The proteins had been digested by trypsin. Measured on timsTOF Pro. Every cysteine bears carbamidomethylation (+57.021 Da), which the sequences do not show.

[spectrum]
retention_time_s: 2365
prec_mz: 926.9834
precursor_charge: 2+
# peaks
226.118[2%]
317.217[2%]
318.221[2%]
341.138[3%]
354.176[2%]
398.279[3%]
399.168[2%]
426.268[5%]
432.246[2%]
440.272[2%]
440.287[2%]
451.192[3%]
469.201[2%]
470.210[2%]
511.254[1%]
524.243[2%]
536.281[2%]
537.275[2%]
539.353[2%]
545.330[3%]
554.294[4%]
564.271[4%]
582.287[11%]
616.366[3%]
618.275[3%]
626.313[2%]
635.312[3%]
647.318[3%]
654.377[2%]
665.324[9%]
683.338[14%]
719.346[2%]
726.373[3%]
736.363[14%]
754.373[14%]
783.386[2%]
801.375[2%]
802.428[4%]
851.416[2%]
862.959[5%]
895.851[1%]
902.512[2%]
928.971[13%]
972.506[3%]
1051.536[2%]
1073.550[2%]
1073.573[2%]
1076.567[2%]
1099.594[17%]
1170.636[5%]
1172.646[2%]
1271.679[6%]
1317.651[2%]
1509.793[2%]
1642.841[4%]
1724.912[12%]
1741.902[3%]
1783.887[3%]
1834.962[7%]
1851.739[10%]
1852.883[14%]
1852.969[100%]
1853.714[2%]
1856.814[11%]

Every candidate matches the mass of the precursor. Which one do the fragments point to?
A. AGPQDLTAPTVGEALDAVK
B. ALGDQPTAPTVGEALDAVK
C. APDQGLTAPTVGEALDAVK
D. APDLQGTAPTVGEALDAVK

A, which is AGPQDLTAPTVGEALDAVK. In terms of matched b and y ions, the counts are 18 for A, 13 for B, 14 for C and 13 for D.

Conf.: 99%
Marked peaks:
1852.969 p
1099.594 y11
736.363 b8-H2O
754.373 b8
683.338 b7
1724.912 y17
582.287 b6
665.324 b7-H2O
1271.679 y13
862.959 y17²⁺
1170.636 y12
564.271 b6-H2O
554.294 a6
802.428 y8
545.330 y5
726.373 a8
451.192 b5-H2O
616.366 y6
432.246 y4
354.176 b4
469.201 b5
851.416 b9
626.313 internal PQDLTA
1051.536 b11
317.217 y3
226.118 b3